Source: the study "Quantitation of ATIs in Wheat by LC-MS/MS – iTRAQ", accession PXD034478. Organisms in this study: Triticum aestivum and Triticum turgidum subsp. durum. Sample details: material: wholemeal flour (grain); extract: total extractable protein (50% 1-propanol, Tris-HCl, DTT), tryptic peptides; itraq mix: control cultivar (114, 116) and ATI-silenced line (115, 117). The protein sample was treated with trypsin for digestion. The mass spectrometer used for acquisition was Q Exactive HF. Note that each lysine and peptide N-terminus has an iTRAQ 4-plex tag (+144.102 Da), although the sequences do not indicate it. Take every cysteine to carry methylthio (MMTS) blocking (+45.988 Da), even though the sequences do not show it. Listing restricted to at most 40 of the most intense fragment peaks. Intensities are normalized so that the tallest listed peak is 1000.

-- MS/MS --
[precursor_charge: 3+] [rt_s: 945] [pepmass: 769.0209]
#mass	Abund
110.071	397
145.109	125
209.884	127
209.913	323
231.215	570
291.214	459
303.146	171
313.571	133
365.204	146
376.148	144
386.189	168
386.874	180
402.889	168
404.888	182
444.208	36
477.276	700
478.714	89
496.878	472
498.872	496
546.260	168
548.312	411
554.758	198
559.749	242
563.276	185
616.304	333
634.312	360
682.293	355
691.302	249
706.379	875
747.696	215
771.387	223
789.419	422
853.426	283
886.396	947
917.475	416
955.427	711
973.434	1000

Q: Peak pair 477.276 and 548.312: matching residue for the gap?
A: The separation is 71.036, consistent with alanine (A) at residue mass 71.037.

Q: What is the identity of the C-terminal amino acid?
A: Lysine, written K.

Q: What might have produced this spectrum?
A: DTTTAHDSYSTGAM(ox)GTAGEK
How sure: 99%

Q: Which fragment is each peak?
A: 110.071 -> imm H, 145.109 -> cleaved tag, 291.214 -> y1, 386.189 -> b6^2, 477.276 -> y3, 548.312 -> y4, 559.749 -> b9-H2O^2, 563.276 -> b4, 616.304 -> b5-H2O, 634.312 -> b5, 682.293 -> b12-H2O^2, 691.302 -> b12^2, 706.379 -> y6, 789.419 -> y7-CH4SO, 886.396 -> b7, 917.475 -> y9-CH4SO, 955.427 -> b8-H2O, 973.434 -> b8

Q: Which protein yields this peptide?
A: Uncharacterized protein (TRITD_3Av1G094160, A0A9R0RHI1, Triticum turgidum), residues 67 to 86; number of other genes with the same peptide: 1.

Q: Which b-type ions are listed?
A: b4, b5, b6, b7, b8 and b12.

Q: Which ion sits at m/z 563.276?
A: Ion b4 is the peak at m/z 563.276: the first 4 residues (DTTT), charge 1+.